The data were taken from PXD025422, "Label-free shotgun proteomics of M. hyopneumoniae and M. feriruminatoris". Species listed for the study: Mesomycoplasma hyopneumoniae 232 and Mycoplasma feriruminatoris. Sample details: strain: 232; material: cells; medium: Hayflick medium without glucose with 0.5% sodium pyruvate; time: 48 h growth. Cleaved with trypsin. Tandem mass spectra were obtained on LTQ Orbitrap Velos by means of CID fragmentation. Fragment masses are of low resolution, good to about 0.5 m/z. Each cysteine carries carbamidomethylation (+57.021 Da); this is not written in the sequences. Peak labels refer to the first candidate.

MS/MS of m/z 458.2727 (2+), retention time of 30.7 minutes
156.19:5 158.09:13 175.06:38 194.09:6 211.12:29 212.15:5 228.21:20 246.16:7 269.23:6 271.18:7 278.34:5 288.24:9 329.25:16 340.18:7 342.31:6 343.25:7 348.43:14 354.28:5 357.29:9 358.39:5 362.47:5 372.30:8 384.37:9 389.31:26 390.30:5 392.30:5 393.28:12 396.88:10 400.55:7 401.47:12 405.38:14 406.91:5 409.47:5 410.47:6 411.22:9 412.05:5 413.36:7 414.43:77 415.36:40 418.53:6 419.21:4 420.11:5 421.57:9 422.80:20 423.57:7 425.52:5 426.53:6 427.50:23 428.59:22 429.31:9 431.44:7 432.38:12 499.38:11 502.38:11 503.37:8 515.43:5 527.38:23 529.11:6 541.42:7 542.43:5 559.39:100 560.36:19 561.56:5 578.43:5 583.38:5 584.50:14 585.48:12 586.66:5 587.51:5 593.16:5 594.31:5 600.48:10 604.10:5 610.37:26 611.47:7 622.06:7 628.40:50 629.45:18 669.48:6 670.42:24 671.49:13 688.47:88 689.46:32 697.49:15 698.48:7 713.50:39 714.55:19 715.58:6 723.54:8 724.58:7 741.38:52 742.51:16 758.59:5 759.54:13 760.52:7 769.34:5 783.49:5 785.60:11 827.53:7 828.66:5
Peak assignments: 175.06 (y1 +R); 288.24 (y2 +L); 389.31 (y3 +T); 502.38 (y4 +L); 559.39 (y5 +G); 688.47 (y6 +E); 422.80 (y7^2+ +R); 228.21 (b2 +AR); 357.29 (b3 +E); 527.38 (b5 +GL); 628.40 (b6 +T); 741.38 (b7 +L); 372.30 (y3-17); 541.42 (y5-18); 670.42 (y6-18); 827.53 (y7-17); 211.12 (b2-17); 340.18 (b3-17); 610.37 (b6-18); 723.54 (b7-18); 329.25 (a3); 499.38 (a5); 390.30 (y3 13C); 560.36 (y5 13C); 629.45 (b6 13C); 671.49 (y6-18 13C); 689.46 (y6 13C); 742.51 (b7 13C)
Proposed peptide: AREGLTLR
Reliability: confident, 99%
Molecular formula: C38H70N14O12 | Calculated mass: 914.5298 Da | Error: +1.2 ppm | Intensity explained: 50% | Order not fixed by the main ion series: none